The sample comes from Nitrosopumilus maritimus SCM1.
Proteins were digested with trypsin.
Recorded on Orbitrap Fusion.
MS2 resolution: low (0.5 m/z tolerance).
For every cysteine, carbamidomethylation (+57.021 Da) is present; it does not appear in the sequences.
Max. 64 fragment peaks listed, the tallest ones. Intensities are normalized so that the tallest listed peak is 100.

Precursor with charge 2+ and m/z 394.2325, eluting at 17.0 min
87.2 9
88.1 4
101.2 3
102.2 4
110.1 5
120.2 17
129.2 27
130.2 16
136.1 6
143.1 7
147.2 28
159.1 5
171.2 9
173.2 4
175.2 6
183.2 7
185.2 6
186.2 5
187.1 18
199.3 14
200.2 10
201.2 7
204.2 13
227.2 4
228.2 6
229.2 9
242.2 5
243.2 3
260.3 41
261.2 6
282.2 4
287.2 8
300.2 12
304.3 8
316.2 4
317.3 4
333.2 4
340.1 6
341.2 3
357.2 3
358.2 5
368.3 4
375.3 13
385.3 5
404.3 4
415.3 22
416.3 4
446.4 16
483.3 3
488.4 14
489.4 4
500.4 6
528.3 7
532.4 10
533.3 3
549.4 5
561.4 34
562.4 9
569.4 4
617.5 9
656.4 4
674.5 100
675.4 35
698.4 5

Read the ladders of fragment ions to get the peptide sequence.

The precursor has m/z 394.2325 and charge 2+, which gives a neutral mass of 786.450 Da.

y series read C-terminus first; origin at water plus a proton (19.018):
y1 147.2: +128.2 = K/Q
y2 260.3: +113.1 = L/I
y3 375.3: +115.0 = D
y4 488.4: +113.1 = L/I
y5 617.5: +129.1 = E
y6 674.5: +57.0 = G
Last y ion to MH+: 113.0 = L/I

b series, read from the N-terminus, starting from a proton (1.007):
b2 171.2: +170.2 = a gap consistent with A + V, or G + L/I
b3 300.2: +129.0 = E
b5 528.3: +228.1 = a gap consistent with D + L/I, or E + V, or M + P, or N + N
Delta mass, final b ion to full peptide (MH+ minus water): 241.1 = a gap consistent with K/Q + L/I

The peptide that matches is IGELDLK, with a calculated mass of 786.449 Da. These steps cannot tell L from I or K from Q.

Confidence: firm, 99%
Ion assignments:
| m/z | ion |
|---|---|
| 129.2 | y1-H2O |
| 143.1 | a2 |
| 147.2 | y1 |
| 171.2 | b2 |
| 242.2 | y2-H2O |
| 260.3 | y2 |
| 282.2 | b3-H2O |
| 300.2 | b3 |
| 357.2 | y3-H2O |
| 358.2 | y3-NH3 |
| 375.3 | y3 |
| 488.4 | y4 |
| 489.4 | y4+i |
| 528.3 | b5 |
| 617.5 | y5 |
| 656.4 | y6-H2O |
| 674.5 | y6 |
| 675.4 | y6+i |